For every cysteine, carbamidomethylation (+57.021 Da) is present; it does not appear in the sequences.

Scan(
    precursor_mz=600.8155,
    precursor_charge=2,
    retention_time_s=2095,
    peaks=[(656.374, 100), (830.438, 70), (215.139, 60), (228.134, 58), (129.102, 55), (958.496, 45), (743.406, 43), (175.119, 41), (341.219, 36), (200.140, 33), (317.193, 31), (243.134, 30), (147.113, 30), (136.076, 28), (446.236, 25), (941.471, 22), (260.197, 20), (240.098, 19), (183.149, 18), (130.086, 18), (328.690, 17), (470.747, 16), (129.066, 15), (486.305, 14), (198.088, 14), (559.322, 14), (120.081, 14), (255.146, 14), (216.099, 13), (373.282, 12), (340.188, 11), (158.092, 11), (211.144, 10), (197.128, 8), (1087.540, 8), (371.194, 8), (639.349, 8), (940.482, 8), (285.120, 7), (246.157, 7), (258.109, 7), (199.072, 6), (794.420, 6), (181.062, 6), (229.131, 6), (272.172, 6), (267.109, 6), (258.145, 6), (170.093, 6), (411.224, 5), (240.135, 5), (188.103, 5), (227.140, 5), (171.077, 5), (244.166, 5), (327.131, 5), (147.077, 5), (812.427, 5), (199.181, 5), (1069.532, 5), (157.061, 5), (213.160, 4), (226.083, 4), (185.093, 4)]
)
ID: LEQSSPIEAAR
Certainty: 99%
Monoisotopic mass: 1199.6146 Da
Error: +1.5 ppm
Explained intensity: 60%
Neutral mass: 1199.616 Da
Order not shown by the fragments: none
Labelled peaks:
y6+ 656.374
y8+ 830.438
a2+ 215.139
y9+ 958.496
y7+ 743.406
y1+ 175.119
y3+ 317.193
b2+ 243.134
y4+ 446.236
y9-NH3+ 941.471
int(EQ-H2O) 240.098
int(PI-CO) 183.149
y6++ 328.690
y9-H2O++ 470.747
int(QS-H2O) 198.088
y5+ 559.322
int(QS) 216.099
int(PIE) 340.188
y1-NH3+ 158.092
int(PI) 211.144
y10+ 1087.540
b3+ 371.194
y6-NH3+ 639.349
y9-H2O+ 940.482
y2+ 246.157
int(EQ) 258.109
y2-NH3+ 229.131
int(PIEA) 411.224
int(QS-CO) 188.103
y8-H2O+ 812.427
y10-H2O+ 1069.532
int(SP) 185.093

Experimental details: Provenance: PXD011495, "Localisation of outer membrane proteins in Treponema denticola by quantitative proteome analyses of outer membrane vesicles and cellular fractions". Sample origin: Treponema denticola ATCC 35405. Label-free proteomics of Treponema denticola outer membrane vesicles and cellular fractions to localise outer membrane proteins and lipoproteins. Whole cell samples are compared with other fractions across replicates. Sample conditions: strain: ATCC 35405. Proteins were digested with trypsin. Instrument: Q Exactive (fragmentation by HCD).